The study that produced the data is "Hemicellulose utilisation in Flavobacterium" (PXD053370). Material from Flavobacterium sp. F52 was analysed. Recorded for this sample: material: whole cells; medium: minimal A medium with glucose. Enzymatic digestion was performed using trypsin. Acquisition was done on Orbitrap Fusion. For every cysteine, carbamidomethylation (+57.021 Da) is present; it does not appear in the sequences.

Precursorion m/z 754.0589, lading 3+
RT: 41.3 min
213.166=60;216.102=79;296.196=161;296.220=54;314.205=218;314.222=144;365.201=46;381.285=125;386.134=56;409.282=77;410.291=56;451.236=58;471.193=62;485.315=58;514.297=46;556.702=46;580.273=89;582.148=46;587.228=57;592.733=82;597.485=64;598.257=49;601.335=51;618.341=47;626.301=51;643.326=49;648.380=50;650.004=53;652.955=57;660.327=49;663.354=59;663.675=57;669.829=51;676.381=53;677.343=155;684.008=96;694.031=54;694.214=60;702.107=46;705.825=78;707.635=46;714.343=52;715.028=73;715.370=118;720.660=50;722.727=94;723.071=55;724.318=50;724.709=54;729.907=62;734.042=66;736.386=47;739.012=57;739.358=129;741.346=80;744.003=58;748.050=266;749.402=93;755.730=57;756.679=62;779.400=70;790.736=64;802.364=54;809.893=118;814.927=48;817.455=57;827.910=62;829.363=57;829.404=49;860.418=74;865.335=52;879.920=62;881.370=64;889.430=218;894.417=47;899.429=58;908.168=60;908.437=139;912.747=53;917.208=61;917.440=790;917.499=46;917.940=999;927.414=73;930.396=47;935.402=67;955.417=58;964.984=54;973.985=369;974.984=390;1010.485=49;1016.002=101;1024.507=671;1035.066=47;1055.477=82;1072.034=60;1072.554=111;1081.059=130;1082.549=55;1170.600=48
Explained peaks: b(3)-H2O (296.196); b(3) (314.205); b(4)-H2O (409.282); parent-H2O+++ (748.050); y(6) (779.400); y(13)++ (809.893); y(14)++ (860.418); y(15)-H2O++ (879.920); y(7) (894.417); y(16)-H2O++ (908.437); y(16)++ (917.440); y(16)++ isotope (917.940); y(17)-H2O++ (964.984); y(17)++ (973.985); y(18)-NH3++ (1016.002); y(18)++ (1024.507); y(19)-H2O++ (1072.034); y(19)-NH3++ (1072.554); y(19)++ (1081.059)
Leading candidate: VLTIGGTPLHTFEDYIQNNK - 90%
Calculated mass: 2259.1535 Da; Bonds covered: 8 of 19; Protein match: DNA protection during starvation protein (dps, A0AAC9GJ53); Observed mass: 2259.155 Da; Order not shown by the fragments: P8-E13, Y15-K20